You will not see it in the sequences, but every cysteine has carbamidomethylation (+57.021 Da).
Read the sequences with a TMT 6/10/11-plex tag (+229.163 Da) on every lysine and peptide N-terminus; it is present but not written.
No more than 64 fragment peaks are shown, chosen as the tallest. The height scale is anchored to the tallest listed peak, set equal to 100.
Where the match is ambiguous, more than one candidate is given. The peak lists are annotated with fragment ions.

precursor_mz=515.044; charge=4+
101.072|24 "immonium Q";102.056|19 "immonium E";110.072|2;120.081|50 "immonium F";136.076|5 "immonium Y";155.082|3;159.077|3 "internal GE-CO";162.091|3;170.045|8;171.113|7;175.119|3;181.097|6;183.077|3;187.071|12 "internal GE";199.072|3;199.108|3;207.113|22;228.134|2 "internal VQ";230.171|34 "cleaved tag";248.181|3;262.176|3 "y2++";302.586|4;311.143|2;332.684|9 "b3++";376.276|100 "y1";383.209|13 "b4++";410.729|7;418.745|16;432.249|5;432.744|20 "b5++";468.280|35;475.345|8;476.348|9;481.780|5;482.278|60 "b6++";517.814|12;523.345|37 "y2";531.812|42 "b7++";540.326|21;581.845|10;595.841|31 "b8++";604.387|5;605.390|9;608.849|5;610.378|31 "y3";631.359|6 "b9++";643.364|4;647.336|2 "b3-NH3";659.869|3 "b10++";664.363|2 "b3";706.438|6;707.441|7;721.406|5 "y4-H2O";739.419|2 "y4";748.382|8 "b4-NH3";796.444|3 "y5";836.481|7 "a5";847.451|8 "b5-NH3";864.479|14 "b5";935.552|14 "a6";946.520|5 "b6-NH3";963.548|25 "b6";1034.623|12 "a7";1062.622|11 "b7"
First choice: YRDTVVVQAGESFK
Match confidence: very high, 99%
Close rivals: -
Mods: only the fixed ones | Chemical formula: C87[13C]8H151N21[15N]2O27 | Theoretical neutral mass: 2056.1359 Da | Explained intensity: 72% | Protein: Titin (Ttn, A2ASS6) | Species: Mus musculus | Observed mass: 2056.147 Da | Order not shown by the fragments: Y1-D3

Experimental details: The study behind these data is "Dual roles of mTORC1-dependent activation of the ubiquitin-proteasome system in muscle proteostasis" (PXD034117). Sample from Mus musculus. Recorded for this sample: material: skeletal muscle. Protease for the digest: trypsin. The measurements were made on Q Exactive HF.